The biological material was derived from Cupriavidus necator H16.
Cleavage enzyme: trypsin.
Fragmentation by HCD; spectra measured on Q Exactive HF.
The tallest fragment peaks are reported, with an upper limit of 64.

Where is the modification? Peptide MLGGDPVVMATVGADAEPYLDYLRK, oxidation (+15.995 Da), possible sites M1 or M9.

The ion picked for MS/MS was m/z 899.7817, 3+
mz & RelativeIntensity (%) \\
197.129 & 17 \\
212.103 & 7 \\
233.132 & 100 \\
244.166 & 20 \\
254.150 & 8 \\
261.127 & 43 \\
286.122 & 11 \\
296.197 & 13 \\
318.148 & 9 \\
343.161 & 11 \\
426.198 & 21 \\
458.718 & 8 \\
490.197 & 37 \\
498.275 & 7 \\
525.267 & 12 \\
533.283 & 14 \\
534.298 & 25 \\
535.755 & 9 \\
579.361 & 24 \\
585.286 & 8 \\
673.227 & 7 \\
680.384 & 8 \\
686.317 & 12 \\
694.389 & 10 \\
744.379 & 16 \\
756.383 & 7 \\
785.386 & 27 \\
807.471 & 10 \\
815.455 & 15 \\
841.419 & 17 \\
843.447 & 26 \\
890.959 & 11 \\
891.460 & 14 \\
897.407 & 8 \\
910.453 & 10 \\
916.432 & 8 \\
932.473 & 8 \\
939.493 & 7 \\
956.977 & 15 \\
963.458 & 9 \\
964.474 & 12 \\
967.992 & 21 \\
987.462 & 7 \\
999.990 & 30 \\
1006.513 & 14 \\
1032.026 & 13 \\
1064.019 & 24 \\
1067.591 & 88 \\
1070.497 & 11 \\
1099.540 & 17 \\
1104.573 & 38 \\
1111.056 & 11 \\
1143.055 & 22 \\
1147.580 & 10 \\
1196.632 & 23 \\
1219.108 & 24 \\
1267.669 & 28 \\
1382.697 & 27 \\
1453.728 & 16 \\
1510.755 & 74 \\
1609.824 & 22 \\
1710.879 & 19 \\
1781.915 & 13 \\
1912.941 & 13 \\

Modified at M1: M[+15.9949]LGGDPVVMATVGADAEPYLDYLRK. Judged by b2 at 261.127, b5 at 490.197 and y20²⁺ at 1104.573, the fit is to M1 and not to M9.

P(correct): 99%
Assignments: 197.13 = b2-CH4SO, 233.13 = a2, 254.15 = b3-CH4SO, 261.13 = b2, 296.20 = internal-PVV, 318.15 = b3, 343.16 = internal-LGGD, 426.20 = b5-CH4SO, 490.20 = b5, 498.28 = internal-PVVMA, 534.30 = y8²⁺, 579.36 = y4, 686.32 = b7, 694.39 = y5, 785.39 = b8, 807.47 = y6, 891.46 = y16²⁺, 916.43 = b9, 956.98 = y17²⁺, 987.46 = b10, 1006.51 = y18²⁺, 1067.59 = y8, 1070.50 = b11-H2O, 1104.57 = y20²⁺, 1196.63 = y9, 1219.11 = y23²⁺, 1267.67 = y10, 1382.70 = y11, 1453.73 = y12, 1510.76 = y13, 1609.82 = y14, 1710.88 = y15, 1781.92 = y16, 1912.94 = y17